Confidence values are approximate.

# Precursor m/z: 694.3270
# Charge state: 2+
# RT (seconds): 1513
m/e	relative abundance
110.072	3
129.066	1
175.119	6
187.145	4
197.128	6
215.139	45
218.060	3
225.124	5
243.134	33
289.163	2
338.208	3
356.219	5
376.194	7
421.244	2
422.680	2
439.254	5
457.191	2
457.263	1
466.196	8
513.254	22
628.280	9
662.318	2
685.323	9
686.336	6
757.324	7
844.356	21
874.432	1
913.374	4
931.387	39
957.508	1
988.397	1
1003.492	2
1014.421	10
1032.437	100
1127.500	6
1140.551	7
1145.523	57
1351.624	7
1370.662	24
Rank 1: EIITSSEDHSNR 0.99
Chemical formula: C55H90N18O24
Calculated mass: 1386.6375 Da
Intensity explained: 86%
Bond coverage: 10 of 11
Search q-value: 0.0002
Protein: E3 ubiquitin-protein ligase TTC3 (TTC3, P53804)
Protein positions: 1048-1059
Observed mass: 1386.639 Da
Order not fixed by the main ion series: E1-I2
Labelled peaks:
175.119 → y1
289.163 → y2
376.194 → y3
513.254 → y4
628.280 → y5
757.324 → y6
844.356 → y7
422.680 → y7(2+)
931.387 → y8
466.196 → y8(2+)
1032.437 → y9
1145.523 → y10
243.134 → b2
356.219 → b3
457.263 → b4
913.374 → y8-H2O
457.191 → y8-H2O(2+)
1014.421 → y9-H2O
1127.500 → y10-H2O
225.124 → b2-H2O
338.208 → b3-H2O
439.254 → b4-H2O
215.139 → a2
685.323 → precursor-H2O(2+)
110.072 → Imm-H

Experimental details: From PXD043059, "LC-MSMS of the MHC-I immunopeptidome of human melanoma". The biological material was derived from Homo sapiens. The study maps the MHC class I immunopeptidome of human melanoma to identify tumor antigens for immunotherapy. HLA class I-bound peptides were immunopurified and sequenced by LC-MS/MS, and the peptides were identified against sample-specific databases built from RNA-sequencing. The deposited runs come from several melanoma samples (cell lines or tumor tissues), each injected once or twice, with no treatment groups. Recorded for this sample: extract: MHC class I immunoprecipitated peptides. The experiment did not involve protease digestion of the sample. MS used: orbitrap.